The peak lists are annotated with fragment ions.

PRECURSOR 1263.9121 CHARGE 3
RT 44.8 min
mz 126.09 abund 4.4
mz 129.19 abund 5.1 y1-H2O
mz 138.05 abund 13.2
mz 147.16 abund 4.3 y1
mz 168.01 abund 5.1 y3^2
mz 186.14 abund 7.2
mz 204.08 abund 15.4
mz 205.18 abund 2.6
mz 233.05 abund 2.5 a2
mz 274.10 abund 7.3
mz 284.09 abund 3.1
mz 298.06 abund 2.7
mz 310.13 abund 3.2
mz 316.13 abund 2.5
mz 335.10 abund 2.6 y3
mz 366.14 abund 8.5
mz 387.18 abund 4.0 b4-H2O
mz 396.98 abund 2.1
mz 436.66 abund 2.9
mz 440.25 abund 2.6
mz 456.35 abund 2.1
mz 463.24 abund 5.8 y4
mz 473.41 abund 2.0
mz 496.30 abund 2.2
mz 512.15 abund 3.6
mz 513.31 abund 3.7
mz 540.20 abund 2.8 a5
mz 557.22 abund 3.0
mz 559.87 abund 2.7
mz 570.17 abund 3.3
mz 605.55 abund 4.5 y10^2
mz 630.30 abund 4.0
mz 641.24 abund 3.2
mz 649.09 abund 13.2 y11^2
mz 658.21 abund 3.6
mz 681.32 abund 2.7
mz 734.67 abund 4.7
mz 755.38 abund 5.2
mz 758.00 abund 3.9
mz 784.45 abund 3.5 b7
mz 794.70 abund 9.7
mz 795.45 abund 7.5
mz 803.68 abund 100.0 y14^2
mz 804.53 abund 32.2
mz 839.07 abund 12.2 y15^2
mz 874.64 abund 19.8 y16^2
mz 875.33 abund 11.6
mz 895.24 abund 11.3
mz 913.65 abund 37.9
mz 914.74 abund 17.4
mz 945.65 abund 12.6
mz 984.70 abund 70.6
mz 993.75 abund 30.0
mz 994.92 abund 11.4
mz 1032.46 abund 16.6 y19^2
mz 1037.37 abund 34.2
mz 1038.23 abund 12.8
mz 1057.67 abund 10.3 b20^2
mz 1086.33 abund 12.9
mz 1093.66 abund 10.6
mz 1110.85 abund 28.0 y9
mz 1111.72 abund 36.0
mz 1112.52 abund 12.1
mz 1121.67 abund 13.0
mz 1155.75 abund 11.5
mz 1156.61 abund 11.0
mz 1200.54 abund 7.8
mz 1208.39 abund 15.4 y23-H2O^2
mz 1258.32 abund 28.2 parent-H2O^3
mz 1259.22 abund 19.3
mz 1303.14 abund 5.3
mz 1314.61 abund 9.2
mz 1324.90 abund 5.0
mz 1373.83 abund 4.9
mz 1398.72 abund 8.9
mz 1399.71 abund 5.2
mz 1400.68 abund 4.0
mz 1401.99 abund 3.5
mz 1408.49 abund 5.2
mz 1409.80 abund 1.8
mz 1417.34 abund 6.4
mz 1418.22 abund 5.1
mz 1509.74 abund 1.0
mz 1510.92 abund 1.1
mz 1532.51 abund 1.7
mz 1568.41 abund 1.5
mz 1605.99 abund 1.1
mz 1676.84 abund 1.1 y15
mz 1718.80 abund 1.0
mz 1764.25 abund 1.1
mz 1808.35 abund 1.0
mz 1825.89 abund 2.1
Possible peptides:
1. MESGYESSERNSSSPVSLDAAPPDSVNVYRDQSTK - fairly confident, 90%
Modifications: none
Chemical formula: C156H245N45O63S
Calculated mass: 3788.7072 Da
Error: +1.9 ppm
Share of listed intensity explained: 31%
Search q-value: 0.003
Source protein: Ubiquitin carboxyl-terminal hydrolase 54 (Usp54, Q8BL06)
Protein positions: 600-634
Protein's organism: Mus musculus

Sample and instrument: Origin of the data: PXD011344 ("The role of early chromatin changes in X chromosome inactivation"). The sample originates from Mus musculus. The study examines the order of chromatin and transcription changes during X chromosome loss of activity, induced by doxycycline-driven Xist expression in female mouse embryonic stem cells. To find HDAC3 interaction partners, anti-FLAG immunoprecipitations from endogenously 3xFLAG-tagged HDAC3 cells were compared with untagged parental cells by label-free mass spectrometry, in five replicates each. The sample: strain: TX1072 female embryonic stem cell line or derived clone; material: embryonic stem cell nuclear extract; extract: anti-FLAG immunoprecipitation, on-bead digest. Peptides were generated by digestion with trypsin. Mass spectrometer: Orbitrap Fusion. Fragmentation method: HCD. Fragment tolerance: 0.5 m/z.